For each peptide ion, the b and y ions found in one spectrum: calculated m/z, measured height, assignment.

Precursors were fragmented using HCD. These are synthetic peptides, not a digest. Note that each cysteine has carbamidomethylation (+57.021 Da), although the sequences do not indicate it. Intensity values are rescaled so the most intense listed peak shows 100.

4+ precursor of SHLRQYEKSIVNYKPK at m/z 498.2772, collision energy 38
147.113 Th, 100 y1+
225.098 Th, 50 b2+
244.166 Th, 80 y2+
247.645 Th, 3 b4++
268.166 Th, 6 y4++
311.675 Th, 4 b5++
325.187 Th, 10 y5++
338.182 Th, 7 b3+
348.186 Th, 11 b8+++
372.261 Th, 9 y3+
377.196 Th, 14 b9+++
393.206 Th, 6 b6++
457.728 Th, 12 b7++
494.283 Th, 8 b4+
521.775 Th, 22 b8++
535.324 Th, 15 y4+
565.291 Th, 36 b9++
621.833 Th, 5 b10++
622.342 Th, 10 b5+
649.367 Th, 26 y5+
748.435 Th, 10 y6+
914.448 Th, 20 b7+

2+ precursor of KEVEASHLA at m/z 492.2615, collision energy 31
203.139 Th, 28 y2+
258.145 Th, 11 b2+
340.198 Th, 32 y3+
357.213 Th, 10 b3+
391.196 Th, 100 b7++
427.230 Th, 15 y4+
447.738 Th, 14 b8++
486.256 Th, 4 b4+
498.267 Th, 16 y5+
557.293 Th, 7 b5+
627.310 Th, 38 y6+
644.325 Th, 52 b6+
726.378 Th, 58 y7+
781.384 Th, 82 b7+
855.421 Th, 38 y8+

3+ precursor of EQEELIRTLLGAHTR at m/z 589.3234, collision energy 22
175.119 Th, 2 y1+
207.116 Th, 2 y3++
242.635 Th, 2 y4++
258.108 Th, 15 b2+
271.146 Th, 9 y5++
276.167 Th, 2 y2+
327.688 Th, 19 y6++
384.230 Th, 1 y7++
387.151 Th, 3 b3+
413.226 Th, 7 y3+
449.735 Th, 1 b7++
484.263 Th, 6 y4+
500.259 Th, 8 b8++
512.804 Th, 29 y9++
516.194 Th, 2 b4+
541.284 Th, 67 y5+
556.801 Th, 13 b9++
569.346 Th, 35 y10++
613.343 Th, 10 b10++
625.888 Th, 31 y11++
629.278 Th, 2 b5+
641.854 Th, 2 b11++
654.368 Th, 57 y6+
677.372 Th, 1 b12++
690.410 Th, 35 y12++
742.362 Th, 1 b6+
745.902 Th, 4 b13++
754.931 Th, 100 y13++
767.452 Th, 3 y7+
818.960 Th, 2 y14++
868.500 Th, 2 y8+
999.511 Th, 2 b8+
1112.595 Th, 4 b9+
1225.679 Th, 2 b10+

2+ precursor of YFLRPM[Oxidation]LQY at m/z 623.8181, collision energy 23
182.081 Th, 16 y1+
310.140 Th, 10 y2+
311.139 Th, 27 b2+
412.710 Th, 3 b6++
423.224 Th, 2 y3+
424.223 Th, 4 b3+
468.752 Th, 1 y7++
469.252 Th, 10 b7++
533.281 Th, 100 b8++
542.286 Th, 2 y8++
580.324 Th, 23 b4+
667.312 Th, 12 y5+
677.377 Th, 1 b5+
823.413 Th, 12 y6+
824.412 Th, 12 b6+
936.497 Th, 34 y7+
937.496 Th, 41 b7+
1065.555 Th, 27 b8+
1083.566 Th, 6 y8+

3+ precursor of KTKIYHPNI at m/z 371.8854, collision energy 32
132.102 Th, 100 y1+
230.150 Th, 77 b2+
246.145 Th, 32 y2+
343.198 Th, 64 y3+
358.245 Th, 19 b3+
386.229 Th, 49 b6++
434.756 Th, 20 b7++
491.777 Th, 37 b8++
634.392 Th, 11 b5+
771.451 Th, 95 b6+

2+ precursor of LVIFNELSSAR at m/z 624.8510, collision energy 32
175.119 Th, 5 y1+
213.160 Th, 90 b2+
246.156 Th, 2 y2+
326.244 Th, 17 b3+
333.188 Th, 8 y3+
420.220 Th, 23 y4+
462.233 Th, 3 y8++
473.312 Th, 1 b4+
518.775 Th, 3 y9++
533.304 Th, 29 y5+
662.347 Th, 22 y6+
716.398 Th, 1 b6+
776.390 Th, 72 y7+
923.458 Th, 100 y8+
1036.542 Th, 88 y9+
1135.611 Th, 6 y10+